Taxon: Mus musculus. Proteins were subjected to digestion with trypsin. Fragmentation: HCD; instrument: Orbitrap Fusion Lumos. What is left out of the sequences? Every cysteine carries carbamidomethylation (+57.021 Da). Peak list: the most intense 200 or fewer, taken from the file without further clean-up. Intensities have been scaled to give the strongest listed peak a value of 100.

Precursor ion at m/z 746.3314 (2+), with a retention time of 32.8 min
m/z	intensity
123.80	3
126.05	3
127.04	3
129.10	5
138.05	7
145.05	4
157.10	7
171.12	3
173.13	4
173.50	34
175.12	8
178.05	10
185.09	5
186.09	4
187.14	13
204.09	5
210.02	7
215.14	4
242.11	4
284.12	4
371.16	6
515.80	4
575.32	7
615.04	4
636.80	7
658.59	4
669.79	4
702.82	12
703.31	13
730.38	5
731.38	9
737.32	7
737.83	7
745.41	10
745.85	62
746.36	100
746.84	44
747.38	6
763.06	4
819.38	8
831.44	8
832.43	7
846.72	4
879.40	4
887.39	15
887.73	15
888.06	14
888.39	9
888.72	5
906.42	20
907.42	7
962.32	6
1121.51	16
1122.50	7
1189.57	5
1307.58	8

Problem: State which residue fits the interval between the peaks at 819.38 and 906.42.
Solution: Delta = 87.04; match: serine (S) (residue mass 87.03).

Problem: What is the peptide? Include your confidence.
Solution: SPGESQSEDIEASR (prob. 99%)

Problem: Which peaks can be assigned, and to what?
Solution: a2+ 157.10 | y1+ 175.12 | b2+ 185.09 | b3+ 242.11 | int. PGE 284.12 | b4+ 371.16 | y5+ 575.32 | y13++ 702.82 | y13++ isotope 703.31 | parent-H2O++ 737.32 | y7+ 819.38 | y8+ 906.42 | y8+ isotope 907.42 | y10+ 1121.51 | y10+ isotope 1122.50 | y12+ 1307.58